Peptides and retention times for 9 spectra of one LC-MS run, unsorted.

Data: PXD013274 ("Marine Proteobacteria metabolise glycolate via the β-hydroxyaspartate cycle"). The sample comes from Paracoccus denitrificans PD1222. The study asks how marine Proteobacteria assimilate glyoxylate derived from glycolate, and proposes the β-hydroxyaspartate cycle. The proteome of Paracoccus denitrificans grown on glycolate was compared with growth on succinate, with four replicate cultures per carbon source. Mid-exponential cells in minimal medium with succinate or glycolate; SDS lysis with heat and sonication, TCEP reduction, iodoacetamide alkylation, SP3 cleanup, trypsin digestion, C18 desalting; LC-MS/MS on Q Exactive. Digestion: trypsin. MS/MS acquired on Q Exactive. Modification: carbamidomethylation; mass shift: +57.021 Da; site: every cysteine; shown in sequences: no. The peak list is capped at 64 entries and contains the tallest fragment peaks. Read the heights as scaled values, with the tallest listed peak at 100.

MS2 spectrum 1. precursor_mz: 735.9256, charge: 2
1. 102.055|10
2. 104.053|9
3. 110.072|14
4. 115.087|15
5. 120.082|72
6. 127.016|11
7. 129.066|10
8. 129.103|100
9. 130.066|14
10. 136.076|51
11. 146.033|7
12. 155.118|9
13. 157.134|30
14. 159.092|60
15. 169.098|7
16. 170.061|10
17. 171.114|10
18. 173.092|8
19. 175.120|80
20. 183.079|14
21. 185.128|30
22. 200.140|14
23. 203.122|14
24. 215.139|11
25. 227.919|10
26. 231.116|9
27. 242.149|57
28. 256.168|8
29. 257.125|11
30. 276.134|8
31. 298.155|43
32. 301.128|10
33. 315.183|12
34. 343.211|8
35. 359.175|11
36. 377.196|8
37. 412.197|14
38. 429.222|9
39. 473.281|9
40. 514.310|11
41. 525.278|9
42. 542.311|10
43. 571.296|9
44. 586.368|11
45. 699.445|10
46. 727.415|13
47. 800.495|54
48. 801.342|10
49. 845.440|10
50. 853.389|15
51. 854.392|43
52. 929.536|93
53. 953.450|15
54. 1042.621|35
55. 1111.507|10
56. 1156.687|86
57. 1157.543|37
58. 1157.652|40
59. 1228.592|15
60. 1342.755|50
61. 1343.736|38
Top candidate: KWNIETLLNALR (99%)
Annotation: 102.055 immonium E; 157.134 int AL-28; 159.092 immonium W; 175.120 y1; 185.128 int AL; 215.139 int TL; 298.155 b2-17; 301.128 int WN; 315.183 b2; 412.197 b3-17; 429.222 b3; 473.281 y4; 514.310 a4; 525.278 b4-17; 542.311 b4; 586.368 y5; 699.445 y6; 727.415 parent-17^2+; 800.495 y7; 929.536 y8; 1042.621 y9; 1156.687 y10; 1342.755 y11
Elution time: 118.6 minutes

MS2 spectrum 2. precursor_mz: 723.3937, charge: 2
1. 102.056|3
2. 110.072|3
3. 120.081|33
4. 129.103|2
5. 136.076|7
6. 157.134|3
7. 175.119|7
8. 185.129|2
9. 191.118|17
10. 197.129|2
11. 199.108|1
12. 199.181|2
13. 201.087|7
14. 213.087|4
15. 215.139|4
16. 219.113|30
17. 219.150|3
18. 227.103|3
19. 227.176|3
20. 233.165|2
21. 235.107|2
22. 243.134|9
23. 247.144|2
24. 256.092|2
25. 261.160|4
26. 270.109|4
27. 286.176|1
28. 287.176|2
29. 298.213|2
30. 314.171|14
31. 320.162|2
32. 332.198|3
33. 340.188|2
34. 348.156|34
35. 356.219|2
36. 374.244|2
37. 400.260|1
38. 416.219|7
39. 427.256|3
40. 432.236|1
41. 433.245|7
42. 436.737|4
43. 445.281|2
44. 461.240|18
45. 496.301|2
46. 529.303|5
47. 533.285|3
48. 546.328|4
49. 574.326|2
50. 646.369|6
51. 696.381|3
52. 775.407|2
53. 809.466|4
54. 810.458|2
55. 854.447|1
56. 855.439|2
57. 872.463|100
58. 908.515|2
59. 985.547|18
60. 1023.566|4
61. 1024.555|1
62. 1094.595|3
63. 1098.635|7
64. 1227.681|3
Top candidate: FAELLPEITAWR (99%)
Annotation: 102.056 immonium E; 120.081 immonium F; 175.119 y1; 191.118 a2; 197.129 int IT-18; 199.108 int PE-28; 199.181 int LL-28; 201.087 int AE; 215.139 int IT; 219.113 b2; 227.103 int PE; 227.176 int LL; 243.134 int EL; 286.176 int ITA; 314.171 int AEL; 320.162 a3; 340.188 int LPE; 348.156 b3; 356.219 int ELL; 427.256 int AELL; 432.236 y3; 433.245 a4; 436.737 y7^2+; 461.240 b4; 533.285 y4; 546.328 a5; 574.326 b5; 646.369 y5; 775.407 y6; 854.447 y7-18; 855.439 y7-17; 872.463 y7; 985.547 y8; 1098.635 y9; 1227.681 y10
Elution time: 112.5 minutes

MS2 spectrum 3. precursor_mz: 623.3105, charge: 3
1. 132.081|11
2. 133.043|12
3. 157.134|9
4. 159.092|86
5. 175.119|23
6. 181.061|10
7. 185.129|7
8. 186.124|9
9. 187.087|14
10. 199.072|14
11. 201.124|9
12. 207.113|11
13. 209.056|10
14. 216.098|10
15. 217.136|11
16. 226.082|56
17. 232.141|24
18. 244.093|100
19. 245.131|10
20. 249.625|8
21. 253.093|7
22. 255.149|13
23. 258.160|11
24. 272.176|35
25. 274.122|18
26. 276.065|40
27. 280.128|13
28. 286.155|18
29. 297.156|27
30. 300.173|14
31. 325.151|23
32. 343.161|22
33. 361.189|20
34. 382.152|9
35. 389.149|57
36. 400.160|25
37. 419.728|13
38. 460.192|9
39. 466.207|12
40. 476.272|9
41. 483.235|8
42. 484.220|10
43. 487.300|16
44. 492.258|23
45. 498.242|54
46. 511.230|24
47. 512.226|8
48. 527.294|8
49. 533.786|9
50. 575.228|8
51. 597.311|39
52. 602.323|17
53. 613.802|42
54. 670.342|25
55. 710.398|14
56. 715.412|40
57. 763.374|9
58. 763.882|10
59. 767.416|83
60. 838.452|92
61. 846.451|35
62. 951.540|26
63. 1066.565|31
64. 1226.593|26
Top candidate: ENVWLCDIAGLVHEGR (99%)
Annotation: 133.043 immonium C(cam); 157.134 int IA-28; 159.092 immonium W; 175.119 y1; 185.129 int IA; 216.098 a2; 226.082 b2-18; 232.141 y2; 244.093 b2; 249.625 y4^2+; 258.160 int VW-28; 272.176 int WL-28; 274.122 int LC; 276.065 int CD; 286.155 int VW; 300.173 int WL; 325.151 b3-18; 343.161 b3; 389.149 int LCD; 419.728 y8^2+; 476.272 y9^2+; 498.242 y4; 511.230 b4-18; 533.786 y10^2+; 575.228 int WLCD; 597.311 y5; 613.802 y11^2+; 670.342 y12^2+; 710.398 y6; 767.416 y7; 838.452 y8; 951.540 y9; 1066.565 y10; 1226.593 y11
Elution time: 110.2 minutes

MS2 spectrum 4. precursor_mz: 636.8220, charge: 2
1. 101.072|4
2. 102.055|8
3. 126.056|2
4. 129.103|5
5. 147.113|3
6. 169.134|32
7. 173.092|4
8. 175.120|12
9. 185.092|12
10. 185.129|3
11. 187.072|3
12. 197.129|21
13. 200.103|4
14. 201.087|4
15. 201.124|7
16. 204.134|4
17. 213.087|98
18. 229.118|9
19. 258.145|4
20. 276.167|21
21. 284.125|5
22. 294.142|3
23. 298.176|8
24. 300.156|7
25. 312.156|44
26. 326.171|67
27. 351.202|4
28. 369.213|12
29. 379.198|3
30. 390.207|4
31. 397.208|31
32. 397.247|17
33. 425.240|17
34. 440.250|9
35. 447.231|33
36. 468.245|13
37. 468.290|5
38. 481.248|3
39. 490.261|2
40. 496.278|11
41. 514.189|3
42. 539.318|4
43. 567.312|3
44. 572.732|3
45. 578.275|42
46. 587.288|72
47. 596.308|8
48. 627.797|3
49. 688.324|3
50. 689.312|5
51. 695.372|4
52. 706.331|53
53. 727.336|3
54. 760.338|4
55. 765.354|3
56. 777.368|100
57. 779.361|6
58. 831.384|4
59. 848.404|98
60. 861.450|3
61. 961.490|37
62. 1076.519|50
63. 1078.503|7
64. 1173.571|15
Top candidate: VPDLAAQMGNTR (99%)
Annotation: 101.072 immonium Q; 169.134 a2; 175.120 y1; 185.092 int PD-28; 185.129 int LA; 197.129 b2; 200.103 int AQ; 201.124 int DL-28; 213.087 int PD; 229.118 int DL; 276.167 y2; 294.142 b3-18; 300.156 int DLA; 312.156 b3; 326.171 int PDL; 390.207 y3; 397.208 int PDLA; 397.247 a4; 425.240 b4; 447.231 y4; 468.245 int PDLAA; 481.248 y9^2+; 496.278 b5; 539.318 a6; 567.312 b6; 578.275 y5; 587.288 y11^2+; 596.308 int PDLAAQ; 688.324 y6-18; 695.372 b7; 706.331 y6; 760.338 y7-17; 777.368 y7; 831.384 y8-17; 848.404 y8; 961.490 y9; 1076.519 y10; 1173.571 y11
Elution time: 45.8 minutes

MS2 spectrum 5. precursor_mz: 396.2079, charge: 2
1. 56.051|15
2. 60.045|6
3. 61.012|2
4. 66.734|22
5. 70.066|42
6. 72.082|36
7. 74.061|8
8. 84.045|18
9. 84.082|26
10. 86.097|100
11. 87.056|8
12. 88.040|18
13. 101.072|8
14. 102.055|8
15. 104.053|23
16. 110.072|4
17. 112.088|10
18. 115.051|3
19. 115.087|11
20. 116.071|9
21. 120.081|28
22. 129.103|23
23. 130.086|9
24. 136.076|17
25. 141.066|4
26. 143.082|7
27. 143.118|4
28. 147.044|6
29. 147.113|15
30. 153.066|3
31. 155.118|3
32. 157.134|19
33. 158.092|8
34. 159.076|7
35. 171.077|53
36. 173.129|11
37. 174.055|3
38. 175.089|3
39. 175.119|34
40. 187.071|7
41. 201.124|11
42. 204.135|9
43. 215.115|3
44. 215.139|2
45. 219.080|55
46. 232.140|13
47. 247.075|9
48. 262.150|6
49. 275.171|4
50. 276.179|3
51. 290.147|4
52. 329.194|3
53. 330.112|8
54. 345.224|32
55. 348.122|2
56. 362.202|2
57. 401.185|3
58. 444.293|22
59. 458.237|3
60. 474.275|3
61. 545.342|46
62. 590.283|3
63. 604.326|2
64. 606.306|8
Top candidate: DMTVLGR (99%)
Annotation: 72.082 immonium V; 74.061 immonium T; 86.097 immonium L/I; 88.040 a1; 104.053 immonium M; 112.088 immonium R-17; 158.092 y1-17; 173.129 int TV-28; 175.119 y1; 201.124 int TV; 215.115 y2-17; 219.080 a2; 232.140 y2; 247.075 b2; 330.112 b3-18; 345.224 y3; 348.122 b3; 444.293 y4; 545.342 y5
Elution time: 36.3 minutes

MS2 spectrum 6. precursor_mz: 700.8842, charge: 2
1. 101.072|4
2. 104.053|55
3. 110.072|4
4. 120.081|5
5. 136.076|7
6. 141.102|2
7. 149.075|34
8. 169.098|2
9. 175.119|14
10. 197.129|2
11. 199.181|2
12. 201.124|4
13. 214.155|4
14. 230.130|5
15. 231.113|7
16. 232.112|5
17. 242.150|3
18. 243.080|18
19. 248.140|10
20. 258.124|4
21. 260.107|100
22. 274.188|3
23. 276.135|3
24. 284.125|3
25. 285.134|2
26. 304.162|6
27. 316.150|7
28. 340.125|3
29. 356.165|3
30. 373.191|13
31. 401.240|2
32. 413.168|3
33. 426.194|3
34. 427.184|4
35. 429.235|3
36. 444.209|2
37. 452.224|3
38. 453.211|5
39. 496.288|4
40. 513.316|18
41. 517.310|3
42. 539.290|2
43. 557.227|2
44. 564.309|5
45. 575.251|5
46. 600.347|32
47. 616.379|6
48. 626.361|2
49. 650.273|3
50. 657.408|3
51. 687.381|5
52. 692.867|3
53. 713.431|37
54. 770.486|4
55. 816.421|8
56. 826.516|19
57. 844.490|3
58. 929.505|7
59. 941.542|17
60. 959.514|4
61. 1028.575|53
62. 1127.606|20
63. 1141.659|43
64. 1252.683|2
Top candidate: MQISDILSPAAVR (99%)
Annotation: 101.072 immonium Q; 104.053 immonium M; 141.102 int PA-28; 169.098 int PA; 175.119 y1; 201.124 int IS; 214.155 int QI-28; 232.112 a2; 242.150 int QI; 243.080 b2-17; 260.107 b2; 274.188 y2; 316.150 int ISD; 356.165 b3-17; 373.191 b3; 429.235 int ISDI; 444.209 int QISD; 496.288 y5-17; 513.316 y5; 575.251 b5; 600.347 y6; 626.361 y12-18^2+; 713.431 y7; 826.516 y8; 941.542 y9; 1028.575 y10; 1141.659 y11; 1252.683 y12-17
Likely also present: QFPADEVVALASR (2+, m/z 701.87): 276.135 b2; 517.310 y5; 616.379 y6; 844.490 y8; 959.514 y9; 1127.606 y11
Elution time: 87.8 minutes

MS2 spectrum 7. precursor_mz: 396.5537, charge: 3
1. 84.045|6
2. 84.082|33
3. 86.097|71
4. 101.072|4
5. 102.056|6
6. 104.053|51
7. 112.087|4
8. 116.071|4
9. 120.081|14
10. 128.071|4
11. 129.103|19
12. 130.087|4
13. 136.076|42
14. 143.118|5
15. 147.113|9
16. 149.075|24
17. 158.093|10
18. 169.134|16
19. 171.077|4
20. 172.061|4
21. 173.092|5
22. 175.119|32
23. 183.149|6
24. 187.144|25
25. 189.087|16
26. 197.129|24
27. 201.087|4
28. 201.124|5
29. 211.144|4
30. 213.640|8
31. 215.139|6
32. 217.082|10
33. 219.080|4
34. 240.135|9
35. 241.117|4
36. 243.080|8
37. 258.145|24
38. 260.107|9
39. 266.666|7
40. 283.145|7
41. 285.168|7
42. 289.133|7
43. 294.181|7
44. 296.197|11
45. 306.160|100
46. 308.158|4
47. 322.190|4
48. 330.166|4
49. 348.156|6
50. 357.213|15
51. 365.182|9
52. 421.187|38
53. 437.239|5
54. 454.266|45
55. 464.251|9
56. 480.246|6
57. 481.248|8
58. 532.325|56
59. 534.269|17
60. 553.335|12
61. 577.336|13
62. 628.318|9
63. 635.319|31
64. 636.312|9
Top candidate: KEPVVTLDMR (99%)
Annotation: 84.045 immonium E-18; 84.082 immonium K-17; 86.097 immonium L/I; 102.056 immonium E; 104.053 immonium M; 112.087 immonium R-17; 158.093 y1-17; 169.134 int PV-28; 175.119 y1; 187.144 int TL-28; 197.129 int PV; 201.124 int VT; 215.139 int TL; 240.135 b2-18; 241.117 b2-17; 258.145 b2; 289.133 y2-17; 296.197 int PVV; 306.160 y2; 330.166 int TLD; 421.187 y3; 437.239 b4-17; 454.266 b4; 534.269 y4; 553.335 b5; 635.319 y5
Elution time: 42.2 minutes

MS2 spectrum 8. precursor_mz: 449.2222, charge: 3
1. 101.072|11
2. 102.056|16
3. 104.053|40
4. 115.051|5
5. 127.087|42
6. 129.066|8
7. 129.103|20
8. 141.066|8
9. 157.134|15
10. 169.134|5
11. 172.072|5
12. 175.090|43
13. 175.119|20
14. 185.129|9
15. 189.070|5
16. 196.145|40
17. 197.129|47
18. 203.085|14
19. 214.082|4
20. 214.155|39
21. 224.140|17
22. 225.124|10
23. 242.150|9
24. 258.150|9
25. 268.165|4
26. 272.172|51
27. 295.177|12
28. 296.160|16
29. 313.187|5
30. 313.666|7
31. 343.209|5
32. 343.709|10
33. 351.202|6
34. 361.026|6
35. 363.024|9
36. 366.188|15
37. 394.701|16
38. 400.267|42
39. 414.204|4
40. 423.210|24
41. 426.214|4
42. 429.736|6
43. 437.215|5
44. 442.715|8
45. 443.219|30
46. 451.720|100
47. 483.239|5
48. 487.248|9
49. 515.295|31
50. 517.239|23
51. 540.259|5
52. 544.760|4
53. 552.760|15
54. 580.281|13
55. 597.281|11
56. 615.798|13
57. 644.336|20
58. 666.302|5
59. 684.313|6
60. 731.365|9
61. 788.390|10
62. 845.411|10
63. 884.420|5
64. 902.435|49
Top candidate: QLAMGGGSEDKPR (99%)
Annotation: 101.072 a1; 102.056 immonium E; 104.053 immonium M; 115.051 int GG; 157.134 int LA-28; 172.072 int GGG; 175.090 int AM-28; 175.119 y1; 185.129 int LA; 189.070 int MG; 203.085 int AM; 214.155 a2; 224.140 b2-18; 225.124 b2-17; 242.150 b2; 258.150 y4^2+; 272.172 y2; 295.177 b3-18; 296.160 b3-17; 313.187 b3; 313.666 y5-18^2+; 366.188 y6^2+; 394.701 y7^2+; 400.267 y3; 414.204 y8-18^2+; 423.210 y8^2+; 426.214 b4-18; 442.715 y9-18^2+; 443.219 parent-18^3+; 451.720 y9^2+; 483.239 b5-18; 515.295 y4; 517.239 y10^2+; 540.259 b6-18; 552.760 y11^2+; 597.281 b7-18; 644.336 y5; 684.313 b8-18; 731.365 y6; 788.390 y7; 845.411 y8; 884.420 y9-18; 902.435 y9
Elution time: 15.5 minutes

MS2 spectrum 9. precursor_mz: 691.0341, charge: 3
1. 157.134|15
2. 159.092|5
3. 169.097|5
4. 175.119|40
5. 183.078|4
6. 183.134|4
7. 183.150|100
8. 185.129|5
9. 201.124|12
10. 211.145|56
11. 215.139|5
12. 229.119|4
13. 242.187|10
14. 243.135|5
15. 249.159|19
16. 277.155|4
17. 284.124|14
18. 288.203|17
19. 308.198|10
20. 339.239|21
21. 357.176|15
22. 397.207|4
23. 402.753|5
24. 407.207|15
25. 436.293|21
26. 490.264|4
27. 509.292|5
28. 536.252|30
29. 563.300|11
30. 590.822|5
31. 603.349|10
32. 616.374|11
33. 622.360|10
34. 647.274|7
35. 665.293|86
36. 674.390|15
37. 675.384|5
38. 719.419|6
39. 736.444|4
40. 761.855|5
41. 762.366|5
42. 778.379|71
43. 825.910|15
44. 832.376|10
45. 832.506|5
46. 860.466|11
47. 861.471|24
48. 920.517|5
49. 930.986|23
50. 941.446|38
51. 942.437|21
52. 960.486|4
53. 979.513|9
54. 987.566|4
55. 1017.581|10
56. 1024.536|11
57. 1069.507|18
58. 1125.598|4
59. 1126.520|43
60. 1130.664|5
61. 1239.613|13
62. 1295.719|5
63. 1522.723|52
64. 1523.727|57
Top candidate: LPPLKPADIGGAYIEETMR (99%)
Annotation: 169.097 int PA; 175.119 y1; 183.150 a2; 201.124 int DI-28; 211.145 b2; 215.139 int IE-28; 229.119 int DI; 242.187 int LK; 243.135 int IE; 249.159 int YI-28; 277.155 int YI; 284.124 int PAD; 308.198 b3; 339.239 int PLK; 357.176 int ADIG; 397.207 int PADI; 407.207 y3; 436.293 int PPLK; 536.252 y4; 622.360 int PLKPAD; 647.274 y5-18; 665.293 y5; 761.855 y14^2+; 778.379 y6; 825.910 y15^2+; 832.506 b8; 930.986 y17^2+; 941.446 y7; 979.513 y18^2+; 1069.507 y9; 1126.520 y10; 1130.664 b12; 1239.613 y11; 1522.723 y14; 1523.727 y14 isotope
Elution time: 87.6 minutes